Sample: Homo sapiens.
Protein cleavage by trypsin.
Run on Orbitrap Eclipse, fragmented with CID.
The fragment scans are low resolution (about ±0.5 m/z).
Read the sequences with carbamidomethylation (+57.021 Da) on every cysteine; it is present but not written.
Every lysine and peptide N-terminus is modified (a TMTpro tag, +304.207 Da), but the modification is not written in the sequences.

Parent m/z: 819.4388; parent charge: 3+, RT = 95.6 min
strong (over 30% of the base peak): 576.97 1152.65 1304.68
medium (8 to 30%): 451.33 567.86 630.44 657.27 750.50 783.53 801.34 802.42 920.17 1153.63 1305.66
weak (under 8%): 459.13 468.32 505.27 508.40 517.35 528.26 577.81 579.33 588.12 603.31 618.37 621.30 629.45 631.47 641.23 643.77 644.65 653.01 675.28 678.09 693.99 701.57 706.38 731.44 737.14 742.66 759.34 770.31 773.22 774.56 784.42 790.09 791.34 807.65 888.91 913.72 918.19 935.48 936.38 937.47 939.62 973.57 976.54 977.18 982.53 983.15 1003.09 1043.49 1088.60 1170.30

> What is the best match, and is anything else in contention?
LVLPMDDSEPPLNLLDNTR
Confidence: firm

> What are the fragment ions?
505.27,y_4
517.35,b_2
528.26,y_9^2
567.86,y_10-H2O^2
576.97,y_10^2
618.37,y_5
630.44,b_3
631.47,b_3 iso1
731.44,y_6
920.17,b_14^2
973.57,b_6
1088.60,b_7
1152.65,y_10
1153.63,y_10 iso1
1304.68,b_9
1305.66,b_9 iso1

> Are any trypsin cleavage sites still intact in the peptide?
Missed sites: 0.